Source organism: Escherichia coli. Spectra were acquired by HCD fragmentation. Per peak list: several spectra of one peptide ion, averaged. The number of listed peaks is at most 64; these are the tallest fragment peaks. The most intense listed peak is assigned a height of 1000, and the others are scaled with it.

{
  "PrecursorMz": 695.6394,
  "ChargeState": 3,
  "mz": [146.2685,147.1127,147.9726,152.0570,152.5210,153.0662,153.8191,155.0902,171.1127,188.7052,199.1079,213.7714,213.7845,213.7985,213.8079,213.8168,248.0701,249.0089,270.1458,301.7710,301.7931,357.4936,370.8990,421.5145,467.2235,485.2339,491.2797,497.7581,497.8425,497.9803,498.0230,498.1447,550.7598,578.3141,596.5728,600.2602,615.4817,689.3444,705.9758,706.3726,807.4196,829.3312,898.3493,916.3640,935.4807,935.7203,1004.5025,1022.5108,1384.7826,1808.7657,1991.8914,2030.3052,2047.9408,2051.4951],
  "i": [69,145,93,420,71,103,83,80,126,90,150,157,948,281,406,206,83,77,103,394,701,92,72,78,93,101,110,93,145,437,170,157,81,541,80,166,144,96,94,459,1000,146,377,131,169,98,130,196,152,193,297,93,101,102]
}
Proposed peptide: TPASGAN(deam)GDGSM(ox)SQTQSGSTVK
Posterior probability: 99%
Modifications: deamidation on N7 and oxidation on M12
Molecular formula: C80H133N25O38S
Bonds covered: 13 of 21
Ion assignments: y1 147.1127 | a2 171.1127 | b2 199.1079 | b3 270.1458 | b6-H2O 467.2235 | b6 485.2339 | y5 491.2797 | y6 578.3141 | b7 600.2602 | y7-NH3 689.3444 | y7 706.3726 | y8 807.4196 | b10 829.3312 | b11-H2O 898.3493 | b11 916.3640 | y9 935.4807 | y10-H2O 1004.5025 | y10 1022.5108